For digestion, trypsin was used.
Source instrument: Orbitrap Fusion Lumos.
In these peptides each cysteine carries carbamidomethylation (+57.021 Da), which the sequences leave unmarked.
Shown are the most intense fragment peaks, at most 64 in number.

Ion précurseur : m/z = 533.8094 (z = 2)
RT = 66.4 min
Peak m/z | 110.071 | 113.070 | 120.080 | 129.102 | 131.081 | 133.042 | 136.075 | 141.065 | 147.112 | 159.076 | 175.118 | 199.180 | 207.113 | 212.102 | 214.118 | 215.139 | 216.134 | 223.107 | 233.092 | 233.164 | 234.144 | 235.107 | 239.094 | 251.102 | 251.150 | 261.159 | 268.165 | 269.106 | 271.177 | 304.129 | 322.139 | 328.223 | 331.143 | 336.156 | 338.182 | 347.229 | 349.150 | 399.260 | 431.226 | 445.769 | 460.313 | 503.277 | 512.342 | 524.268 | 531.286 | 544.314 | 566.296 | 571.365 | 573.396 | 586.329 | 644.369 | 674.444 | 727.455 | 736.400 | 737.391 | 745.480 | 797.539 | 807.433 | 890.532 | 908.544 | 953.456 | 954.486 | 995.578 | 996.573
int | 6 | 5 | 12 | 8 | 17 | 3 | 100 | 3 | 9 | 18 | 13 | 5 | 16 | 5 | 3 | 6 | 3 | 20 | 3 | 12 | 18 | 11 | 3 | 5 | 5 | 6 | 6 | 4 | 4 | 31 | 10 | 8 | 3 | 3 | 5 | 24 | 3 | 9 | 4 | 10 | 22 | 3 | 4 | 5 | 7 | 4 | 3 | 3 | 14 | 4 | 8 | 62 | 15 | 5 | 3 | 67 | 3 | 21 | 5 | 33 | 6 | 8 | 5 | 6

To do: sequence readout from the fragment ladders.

The 2+ precursor ion, m/z 533.8094, has neutral mass 1065.604 Da.

y ions: C-terminus first, starting mass water plus a proton (19.018):
y1 147.112: +128.094 = K
y2 234.144: +87.032 = S
y3 347.229: +113.085 = L/I
y4 460.313: +113.084 = L/I
y5 573.396: +113.083 = L/I
y6 674.444: +101.048 = T
y7 745.480: +71.036 = A
y8 908.544: +163.064 = Y
y9 995.578: +87.034 = S
From: last y ion; to: whole peptide (MH+); difference: 71.03 = A

b-ion series, N-terminus onward, starting at 1.007 (a proton):
b2 159.076: +158.069 = possibly A + S, or G + T (order not shown)
b3 322.139: +163.063 = Y

ASYATIILSK matches; calculated mass 1065.607 Da. The ladders do not distinguish L from I.

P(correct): 0.99
Fragment ions:
136.075 imm Y
745.480 y7
674.444 y6
908.544 y8
304.129 b3-H2O
347.229 y3
460.313 y4
223.107 internal SY-CO
234.144 y2
159.076 b2
131.081 a2
207.113 internal YA-CO
573.396 y5
235.107 internal YA
322.139 b3
445.769 y8-H2O++
147.112 y1
399.260 internal ATII
129.102 y1-H2O
328.223 internal TII
996.573 y9 M+1
215.139 internal TI
995.578 y9
251.102 internal SY
890.532 y8-H2O
336.156 internal YAT
141.065 b2-H2O
216.134 y2-H2O
233.092 internal SY-H2O